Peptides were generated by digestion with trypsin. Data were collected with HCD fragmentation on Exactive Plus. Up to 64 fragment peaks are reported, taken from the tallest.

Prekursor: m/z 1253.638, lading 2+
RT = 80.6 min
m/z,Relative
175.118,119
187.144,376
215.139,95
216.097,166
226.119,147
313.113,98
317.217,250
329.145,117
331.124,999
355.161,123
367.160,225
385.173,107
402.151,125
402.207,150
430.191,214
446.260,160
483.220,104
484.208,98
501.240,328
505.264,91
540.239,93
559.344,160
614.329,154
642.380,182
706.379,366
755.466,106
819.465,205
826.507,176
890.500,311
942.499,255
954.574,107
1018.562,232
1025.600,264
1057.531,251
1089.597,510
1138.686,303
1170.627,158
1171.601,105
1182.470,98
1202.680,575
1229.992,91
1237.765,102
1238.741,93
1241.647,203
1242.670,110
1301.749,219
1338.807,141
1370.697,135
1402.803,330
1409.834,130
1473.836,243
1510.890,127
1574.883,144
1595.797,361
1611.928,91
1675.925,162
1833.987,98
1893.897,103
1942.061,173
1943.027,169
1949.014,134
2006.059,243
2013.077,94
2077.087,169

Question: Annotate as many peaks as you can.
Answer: 216.097 [b2]; 313.113 [b3-H2O]; 317.217 [y3]; 329.145 [NDV internal]; 331.124 [b3]; 430.191 [b4]; 446.260 [y4]; 483.220 [b5-H2O]; 484.208 [b5-NH3]; 540.239 [b6-H2O]; 559.344 [y5]; 642.380 [y12-H2O 2+]; 706.379 [y6]; 755.466 [y7-CH4SO]; 819.465 [y7]; 826.507 [y8-CH4SO]; 890.500 [y8]; 1018.562 [y9]; 1025.600 [y10-CH4SO]; 1089.597 [y10]; 1138.686 [y11-CH4SO]; 1202.680 [y11]; 1301.749 [y12]; 1402.803 [y13]; 1409.834 [y14-CH4SO]; 1473.836 [y14]; 1510.890 [y15-CH4SO]; 1574.883 [y15]; 1611.928 [y16-CH4SO]; 1675.925 [y16]; 1833.987 [y18]; 1949.014 [y19]; 2006.059 [y20]; 2013.077 [y21-CH4SO]; 2077.087 [y21]

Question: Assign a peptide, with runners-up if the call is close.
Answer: TNDVAGDGTTTATVLAQAIM[Oxidation]LEGLK
Confidence in the match: confident, 99%

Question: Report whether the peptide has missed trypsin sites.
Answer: Zero.

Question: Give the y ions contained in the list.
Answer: y3, y4, y5, y6, y7, y8, y9, y10, y11, y12, y13, y14, y15, y16, y18, y19, y20 and y21.

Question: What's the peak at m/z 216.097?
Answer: m/z 216.097 is labelled b2, which refers to the first 2 residues (TN), charge 1+.